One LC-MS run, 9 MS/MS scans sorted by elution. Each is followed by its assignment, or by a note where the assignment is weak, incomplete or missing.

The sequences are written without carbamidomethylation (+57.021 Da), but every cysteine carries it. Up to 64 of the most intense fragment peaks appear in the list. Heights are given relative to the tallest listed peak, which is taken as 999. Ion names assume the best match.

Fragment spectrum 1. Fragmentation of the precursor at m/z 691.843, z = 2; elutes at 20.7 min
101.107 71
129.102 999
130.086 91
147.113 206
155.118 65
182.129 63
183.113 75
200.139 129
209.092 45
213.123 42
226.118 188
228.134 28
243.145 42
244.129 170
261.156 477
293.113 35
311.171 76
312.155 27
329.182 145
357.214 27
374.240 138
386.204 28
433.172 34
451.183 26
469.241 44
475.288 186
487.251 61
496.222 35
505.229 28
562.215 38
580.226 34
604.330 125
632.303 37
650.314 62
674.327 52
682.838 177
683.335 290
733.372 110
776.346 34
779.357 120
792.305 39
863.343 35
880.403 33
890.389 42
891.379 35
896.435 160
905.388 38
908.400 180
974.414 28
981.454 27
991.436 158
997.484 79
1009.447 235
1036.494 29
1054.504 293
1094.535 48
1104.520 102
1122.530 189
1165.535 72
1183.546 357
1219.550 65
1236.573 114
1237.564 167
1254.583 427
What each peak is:
- 147.113: y1
- 261.156: y2
- 374.240: y3
- 475.288: y4
- 604.330: y5
- 733.372: y6
- 896.435: y7
- 997.484: y8
- 1054.504: y9
- 1183.546: y10
- 1254.583: y11
- 200.139: b2
- 329.182: b3
- 386.204: b4
- 487.251: b5
- 650.314: b6
- 779.357: b7
- 908.400: b8
- 1009.447: b9
- 505.229: b9++
- 1122.530: b10
- 1236.573: b11
- 129.102: y1-H2O
- 130.086: y1-NH3
- 243.145: y2-H2O
- 244.129: y2-NH3
- 357.214: y3-NH3
- 1036.494: y9-H2O
- 1165.535: y10-H2O
- 1237.564: y11-NH3
- 182.129: b2-H2O
- 183.113: b2-NH3
- 311.171: b3-H2O
- 312.155: b3-NH3
- 469.241: b5-H2O
- 632.303: b6-H2O
- 890.389: b8-H2O
- 891.379: b8-NH3
- 991.436: b9-H2O
- 496.222: b9-H2O++
- 1104.520: b10-H2O
- 1219.550: b11-NH3
- 101.107: a1
- 880.403: a8
- 981.454: a9
- 1094.535: a10
- 682.838: parent-H2O++
- 683.335: parent-NH3++
- 228.134: int. LN
- 293.113: int. YE
- 451.183: int. EGTY
Putative IDs:
  KAEGTYEETLNK, near certain
Mods: none | Elemental formula: C59H95N15O23 | Calculated monoisotopic mass: 1381.6725 Da | Precursor neutral mass: 1381.671 Da

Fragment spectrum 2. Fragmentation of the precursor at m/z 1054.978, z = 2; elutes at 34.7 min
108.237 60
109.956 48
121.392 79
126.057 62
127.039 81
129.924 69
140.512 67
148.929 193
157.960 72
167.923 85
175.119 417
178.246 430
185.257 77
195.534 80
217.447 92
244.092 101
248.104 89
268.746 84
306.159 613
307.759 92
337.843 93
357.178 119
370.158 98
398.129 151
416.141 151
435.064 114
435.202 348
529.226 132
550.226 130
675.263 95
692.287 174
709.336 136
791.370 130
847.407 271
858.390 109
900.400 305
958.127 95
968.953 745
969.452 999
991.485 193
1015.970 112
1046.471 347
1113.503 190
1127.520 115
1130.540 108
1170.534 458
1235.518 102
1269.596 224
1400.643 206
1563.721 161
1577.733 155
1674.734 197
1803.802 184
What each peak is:
- 175.119: y1
- 306.159: y2
- 435.202: y3
- 550.226: y4
- 1130.540: y9
- 709.336: y12++
- 847.407: y14++
- 968.953: y16++
- 416.141: b4
- 529.226: b5
- 692.287: b6
- 1674.734: b15
- 1803.802: b16
- 900.400: y7-NH3
- 1113.503: y9-NH3
- 1170.534: y10-NH3
- 1269.596: y11-NH3
- 1400.643: y12-NH3
- 398.129: b4-H2O
- 675.263: b6-NH3
- 1046.471: parent-NH3++
- 244.092: int. NE
- 357.178: int. NEL
- 969.452: y16++ 13C
Putative IDs:
  GDNELYMVGNVPNRDEMR, near certain
Mods: none | Elemental formula: C86H137N27O31S2 | Calculated monoisotopic mass: 2107.9415 Da | Precursor neutral mass: 2107.941 Da

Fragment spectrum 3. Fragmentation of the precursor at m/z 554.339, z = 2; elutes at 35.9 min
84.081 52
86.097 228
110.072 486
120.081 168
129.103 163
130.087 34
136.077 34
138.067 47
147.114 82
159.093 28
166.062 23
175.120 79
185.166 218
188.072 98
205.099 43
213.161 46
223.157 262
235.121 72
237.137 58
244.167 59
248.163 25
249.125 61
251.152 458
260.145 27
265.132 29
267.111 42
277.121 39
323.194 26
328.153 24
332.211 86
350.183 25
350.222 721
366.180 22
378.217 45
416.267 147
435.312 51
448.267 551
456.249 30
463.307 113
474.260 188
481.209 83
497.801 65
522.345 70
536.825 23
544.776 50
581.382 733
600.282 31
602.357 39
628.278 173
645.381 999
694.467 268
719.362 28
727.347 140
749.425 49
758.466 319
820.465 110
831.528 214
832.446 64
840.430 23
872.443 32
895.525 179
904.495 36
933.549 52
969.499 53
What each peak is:
- 175.120: y1
- 645.381: y5
- 323.194: y5++
- 758.466: y6
- 895.525: y7
- 448.267: y7++
- 497.801: y8++
- 213.161: b2
- 350.222: b3
- 463.307: b4
- 581.382: y5-CH4SO
- 694.467: y6-CH4SO
- 831.528: y7-CH4SO
- 416.267: y7-CH4SO++
- 332.211: b3-H2O
- 185.166: a2
- 435.312: a4
- 522.345: parent-CH4SO++
- 223.157: int. HL-CO
- 237.137: int. VH
- 251.152: int. HL
- 86.097: imm L/I
- 110.072: imm H
Putative IDs:
  LVHLPM[Oxidation]LLR, near certain
Mods: oxidation on M6 | Elemental formula: C51H90N14O11S | Calculated monoisotopic mass: 1106.6634 Da | Precursor neutral mass: 1106.663 Da
Likely also present: HEVDFVLAFKPTEK/3 at m/z 553.96, with y1 147.114, b2 267.111, b3 366.180, y4 474.260, b4 481.209, y5 602.357, b5 628.278, b6 727.347, y6 749.425, y7 820.465, b7 840.430, y8 933.549

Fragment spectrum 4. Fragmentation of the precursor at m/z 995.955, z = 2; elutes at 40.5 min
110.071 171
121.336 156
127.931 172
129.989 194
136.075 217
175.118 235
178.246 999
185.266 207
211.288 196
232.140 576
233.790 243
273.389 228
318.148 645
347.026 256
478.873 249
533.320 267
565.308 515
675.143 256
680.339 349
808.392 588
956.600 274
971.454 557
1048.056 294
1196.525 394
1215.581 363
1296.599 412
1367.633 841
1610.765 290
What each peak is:
- 175.118: y1
- 232.140: y2
- 565.308: y5
- 680.339: y6
- 808.392: y8
- 971.454: y9
- 318.148: b3
- 1196.525: y11-NH3
- 1296.599: y12-CH4SO
- 1367.633: y13-CH4SO
- 136.075: imm Y
Putative IDs:
  GLM[Oxidation]LEAM[Oxidation]QNYGADSFVGR, very likely
Mods: oxidation on M3 and oxidation on M7 | Elemental formula: C84H131N23O29S2 | Calculated monoisotopic mass: 1989.8924 Da | Precursor neutral mass: 1989.895 Da

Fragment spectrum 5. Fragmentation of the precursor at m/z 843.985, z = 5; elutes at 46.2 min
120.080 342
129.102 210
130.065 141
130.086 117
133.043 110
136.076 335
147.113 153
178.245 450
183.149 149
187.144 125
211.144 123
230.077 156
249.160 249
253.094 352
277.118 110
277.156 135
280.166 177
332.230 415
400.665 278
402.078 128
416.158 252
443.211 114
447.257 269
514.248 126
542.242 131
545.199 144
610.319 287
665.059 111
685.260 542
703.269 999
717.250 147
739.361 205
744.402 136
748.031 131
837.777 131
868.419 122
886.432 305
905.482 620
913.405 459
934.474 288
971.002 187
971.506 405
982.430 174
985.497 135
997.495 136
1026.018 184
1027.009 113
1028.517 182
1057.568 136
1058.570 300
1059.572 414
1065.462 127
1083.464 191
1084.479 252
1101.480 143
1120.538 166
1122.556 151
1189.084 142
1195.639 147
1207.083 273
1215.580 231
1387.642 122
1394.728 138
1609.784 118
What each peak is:
- 147.113: y1
- 332.230: y3
- 253.094: b2
- 416.158: b3
- 545.199: b4
- 703.269: b6
- 400.665: b7++
- 913.405: b8
- 1101.480: b10
- 129.102: y1-H2O
- 130.086: y1-NH3
- 868.419: y7-NH3
- 1027.009: y17-H2O++
- 1120.538: y18-NH3++
- 685.260: b6-H2O
- 982.430: b9-H2O
- 542.242: b10-H2O++
- 120.080: imm F
- 133.043: imm C(cam)
- 136.076: imm Y
Putative IDs:
  DHYEGTPLSTLNDCGQGNWDM[Oxidation]PYRPTPLVFEYNGKK, very likely
Mods: oxidation on M21 | Elemental formula: C186H271N49O60S2 | Calculated monoisotopic mass: 4214.9102 Da | Precursor neutral mass: 4214.889 Da

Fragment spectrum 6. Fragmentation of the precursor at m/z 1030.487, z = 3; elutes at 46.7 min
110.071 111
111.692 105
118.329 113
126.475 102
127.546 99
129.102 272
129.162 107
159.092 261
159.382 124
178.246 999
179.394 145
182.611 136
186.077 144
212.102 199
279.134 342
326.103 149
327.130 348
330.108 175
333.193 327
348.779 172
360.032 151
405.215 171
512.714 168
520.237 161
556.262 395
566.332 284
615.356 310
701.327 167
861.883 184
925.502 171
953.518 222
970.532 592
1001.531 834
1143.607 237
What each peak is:
- 333.193: y2
- 405.215: b3
- 615.356: b5
- 970.532: b8
- 129.102: y1-H2O
- 953.518: b8-NH3
- 556.262: int. PESLE
- 566.332: int. PINQI
- 159.092: imm W
Putative IDs:
  KEFPINQIPDDWEGM[Oxidation]DAAPESLEKWK, toss-up
Precursor neutral mass: 3088.439 Da

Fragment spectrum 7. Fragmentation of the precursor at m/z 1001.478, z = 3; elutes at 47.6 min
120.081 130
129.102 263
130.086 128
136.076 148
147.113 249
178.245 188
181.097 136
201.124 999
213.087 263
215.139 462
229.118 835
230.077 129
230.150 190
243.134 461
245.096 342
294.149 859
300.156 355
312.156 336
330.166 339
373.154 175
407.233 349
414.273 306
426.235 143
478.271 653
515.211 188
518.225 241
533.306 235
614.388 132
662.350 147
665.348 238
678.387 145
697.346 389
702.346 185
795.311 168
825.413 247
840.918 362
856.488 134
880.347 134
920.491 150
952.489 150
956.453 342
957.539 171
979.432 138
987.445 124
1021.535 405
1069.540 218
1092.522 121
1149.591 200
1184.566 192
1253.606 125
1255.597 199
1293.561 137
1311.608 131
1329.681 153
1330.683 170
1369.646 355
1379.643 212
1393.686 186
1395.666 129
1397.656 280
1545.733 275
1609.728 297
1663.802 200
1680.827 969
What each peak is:
- 147.113: y1
- 533.306: y5
- 662.350: y6
- 825.413: y7
- 956.453: y8
- 1069.540: y9
- 1184.566: y10
- 1255.597: y11
- 1369.646: y12
- 1680.827: y15
- 840.918: y15++
- 243.134: b2
- 330.166: b3
- 129.102: y1-H2O
- 130.086: y1-NH3
- 1663.802: y15-NH3
- 312.156: b3-H2O
- 215.139: a2
- 300.156: int. ADI
- 426.235: int. PTLN
- 120.081: imm F
- 136.076: imm Y
Putative IDs:
  LESLSFMGEDNVPTLNADIMYESGNKK, very likely
Mods: none | Elemental formula: C129H204N32O46S2 | Calculated monoisotopic mass: 3001.4049 Da | Precursor neutral mass: 3001.412 Da

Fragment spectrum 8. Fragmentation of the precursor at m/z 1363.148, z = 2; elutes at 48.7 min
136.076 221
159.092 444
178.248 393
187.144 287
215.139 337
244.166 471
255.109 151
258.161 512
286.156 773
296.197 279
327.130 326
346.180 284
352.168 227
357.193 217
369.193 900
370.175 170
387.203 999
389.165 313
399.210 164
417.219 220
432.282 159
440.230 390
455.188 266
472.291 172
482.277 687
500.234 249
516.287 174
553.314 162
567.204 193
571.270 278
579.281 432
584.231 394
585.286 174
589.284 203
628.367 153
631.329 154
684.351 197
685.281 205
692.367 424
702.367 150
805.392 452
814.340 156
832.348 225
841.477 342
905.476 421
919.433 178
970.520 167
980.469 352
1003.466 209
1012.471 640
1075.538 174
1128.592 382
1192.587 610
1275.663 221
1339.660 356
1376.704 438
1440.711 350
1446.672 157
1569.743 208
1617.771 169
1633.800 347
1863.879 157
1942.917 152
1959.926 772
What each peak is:
- 244.166: y2
- 579.281: y5
- 692.367: y6
- 905.476: y9
- 1192.587: y12
- 1339.660: y13
- 1440.711: y14
- 1569.743: y15
- 1012.471: y20++
- 286.156: b2
- 387.203: b3
- 631.329: b5
- 702.367: b6
- 628.367: y6-CH4SO
- 841.477: y9-CH4SO
- 970.520: y10-CH4SO
- 1128.592: y12-CH4SO
- 1275.663: y13-CH4SO
- 1376.704: y14-CH4SO
- 1633.800: y16-CH4SO
- 1959.926: y20-CH4SO
- 980.469: y20-CH4SO++
- 1003.466: y20-H2O++
- 369.193: b3-H2O
- 482.277: b4-H2O
- 684.351: b6-H2O
- 258.161: a2
- 187.144: int. TI-CO
- 215.139: int. TI
- 327.130: int. PGGD
- 346.180: int. TIM
- 417.219: int. TIMA
- 455.188: int. PGGDQ
- 584.231: int. PGGDQE
- 159.092: imm W
Putative IDs:
  WVTIMAPGGDQETFGTEGGVLSTM[Oxidation]PK, very likely
Mods: oxidation on M24 | Elemental formula: C119H185N29O40S2 | Calculated monoisotopic mass: 2724.2775 Da | Precursor neutral mass: 2724.281 Da

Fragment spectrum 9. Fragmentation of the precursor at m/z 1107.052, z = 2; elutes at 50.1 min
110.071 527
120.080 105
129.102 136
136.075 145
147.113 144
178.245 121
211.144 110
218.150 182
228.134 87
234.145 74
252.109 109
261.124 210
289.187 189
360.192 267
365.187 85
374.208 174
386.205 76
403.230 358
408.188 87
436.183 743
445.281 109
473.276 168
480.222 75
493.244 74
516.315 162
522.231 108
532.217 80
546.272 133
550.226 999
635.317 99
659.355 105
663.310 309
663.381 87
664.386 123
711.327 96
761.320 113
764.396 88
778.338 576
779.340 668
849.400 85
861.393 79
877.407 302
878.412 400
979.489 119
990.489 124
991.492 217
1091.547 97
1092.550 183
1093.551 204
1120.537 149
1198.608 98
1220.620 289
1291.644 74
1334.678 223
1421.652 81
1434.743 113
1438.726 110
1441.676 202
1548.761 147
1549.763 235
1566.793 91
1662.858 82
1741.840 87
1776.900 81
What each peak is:
- 147.113: y1
- 234.145: y2
- 365.187: y3
- 493.244: y4
- 764.396: y7
- 979.489: y9
- 1441.676: y13
- 211.144: b2
- 374.208: b3
- 473.276: b4
- 659.355: b5
- 129.102: y1-H2O
- 445.281: a4
- 120.080: imm F
- 136.075: imm Y
Putative IDs:
  IPYVWISNNFTNTGIQMSK, very likely
Mods: none | Elemental formula: C101H153N25O29S | Calculated monoisotopic mass: 2212.0987 Da | Precursor neutral mass: 2212.089 Da

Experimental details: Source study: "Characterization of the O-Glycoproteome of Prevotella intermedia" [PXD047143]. Source organism: Prevotella intermedia ATCC 25611 = DSM 20706. Sample conditions: strain: ATCC 25611. Peptides were produced with trypsin as the protease. Which instrument? Orbitrap Fusion Lumos.